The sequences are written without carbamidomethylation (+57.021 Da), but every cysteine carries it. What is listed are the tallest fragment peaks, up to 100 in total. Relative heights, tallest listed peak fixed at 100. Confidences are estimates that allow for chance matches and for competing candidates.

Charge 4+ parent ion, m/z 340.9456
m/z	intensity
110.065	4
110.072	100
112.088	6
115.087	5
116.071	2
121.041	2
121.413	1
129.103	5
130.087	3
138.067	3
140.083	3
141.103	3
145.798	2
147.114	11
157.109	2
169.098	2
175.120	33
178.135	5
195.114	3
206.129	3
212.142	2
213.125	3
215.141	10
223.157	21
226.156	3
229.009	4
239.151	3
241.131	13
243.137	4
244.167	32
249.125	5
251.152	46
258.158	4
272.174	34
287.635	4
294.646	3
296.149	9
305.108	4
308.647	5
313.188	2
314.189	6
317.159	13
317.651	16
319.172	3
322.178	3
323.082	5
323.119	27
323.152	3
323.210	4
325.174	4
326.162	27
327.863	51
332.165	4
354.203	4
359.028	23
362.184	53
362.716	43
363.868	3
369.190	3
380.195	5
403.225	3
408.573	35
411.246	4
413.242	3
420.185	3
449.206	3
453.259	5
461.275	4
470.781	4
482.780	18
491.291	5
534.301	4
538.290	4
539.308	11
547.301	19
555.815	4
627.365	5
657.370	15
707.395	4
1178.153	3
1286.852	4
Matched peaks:
| m/z | ion |
|---|---|
| 110.072 | Imm-H |
| 362.184 | b3-H2O |
| 327.863 | y8 3+ |
| 251.152 | b2 |
| 362.716 | y6 2+ |
| 408.573 | y10 3+ |
| 272.174 | y2 |
| 175.120 | y1 |
| 223.157 | a2 |
| 547.301 | y9-NH3 2+ |
| 482.780 | y8-NH3 2+ |
| 539.308 | y4-NH3 |
| 215.141 | LE-CO internal |
| 112.088 | Imm-R-NH3 |
| 314.189 | y5 2+ |
| 453.259 | RPAQ internal |
| 491.291 | y8 2+ |
| 380.195 | b3 |
| 707.395 | y6-NH3 |
| 411.246 | y3-NH3 |
| 555.815 | y9 2+ |
| 258.158 | TR internal |
| 354.203 | y6-NH3 2+ |
| 243.137 | LE internal |
| 403.225 | b7 2+ |
| 363.868 | b9 3+ |
| 206.129 | y3-NH3 2+ |
| 141.103 | PA-CO internal |
| 169.098 | PA internal |
| 157.109 | y1-H2O |
Peptide: HLETRPAQRPR
Assignment confidence: confident, 99%
Could also be: nothing close
PTMs: none; Monoisotopic mass: 1359.7484 Da; Precursor mass error: +3.6 ppm; Cleavages seen: 8 of 10

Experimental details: Taxon: Homo sapiens. Fragmentation | HCD.